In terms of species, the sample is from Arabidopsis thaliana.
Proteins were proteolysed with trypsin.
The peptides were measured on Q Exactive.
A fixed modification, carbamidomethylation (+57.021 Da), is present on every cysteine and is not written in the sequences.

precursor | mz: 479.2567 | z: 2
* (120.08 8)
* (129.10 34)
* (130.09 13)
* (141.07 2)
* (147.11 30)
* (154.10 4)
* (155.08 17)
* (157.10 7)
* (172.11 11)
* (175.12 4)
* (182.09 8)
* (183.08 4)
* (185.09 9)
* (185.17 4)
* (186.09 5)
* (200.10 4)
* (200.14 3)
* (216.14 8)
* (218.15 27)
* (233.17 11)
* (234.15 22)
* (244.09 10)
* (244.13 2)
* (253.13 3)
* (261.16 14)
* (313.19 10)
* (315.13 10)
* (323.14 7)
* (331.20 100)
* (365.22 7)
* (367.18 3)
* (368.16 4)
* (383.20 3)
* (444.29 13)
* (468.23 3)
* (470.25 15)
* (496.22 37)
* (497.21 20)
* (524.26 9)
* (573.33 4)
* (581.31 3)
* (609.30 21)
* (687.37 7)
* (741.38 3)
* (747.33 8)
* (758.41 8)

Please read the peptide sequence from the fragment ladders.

The precursor has m/z 479.2567 and charge 2+, which gives a neutral mass of 956.499 Da.

y ions: C-terminus first, starting mass water plus a proton (19.018):
y1 147.11: +128.09 = K
y2 234.15: +87.04 = S
y3 331.20: +97.05 = P
y4 444.29: +113.09 = L/I
y5 573.33: +129.04 = E
y6 687.37: +114.04 = N
y7 758.41: +71.04 = A
Between the last y ion and the whole peptide (MH+): 199.10 = a gap, perhaps A + Q

Partial sequence: [199.10 Da]ANELPSK. Any L could be I.

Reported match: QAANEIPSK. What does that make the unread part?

- QA: calculated 199.096, observed 199.10
Calculated mass 956.493 Da; observed 956.499 Da.

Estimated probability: 0.99
Fragment annotation:
331.20,y3
496.22,b5-H2O
129.10,y1-H2O
147.11,y1
234.15,y2
609.30,b6-H2O
497.21,b5-NH3
470.25,prec-H2O++
444.29,y4
130.09,y1-NH3
172.11,a2
313.19,y3-H2O
315.13,internal-ANE
244.09,internal-NE
185.09,internal-PS
216.14,y2-H2O
758.41,y7
182.09,b2-H2O
157.10,internal-PS-CO
687.37,y6
186.09,internal-AN
573.33,y5
200.10,b2
368.16,b4-NH3
183.08,b2-NH3
741.38,y7-NH3
367.18,b4-H2O
253.13,b3-H2O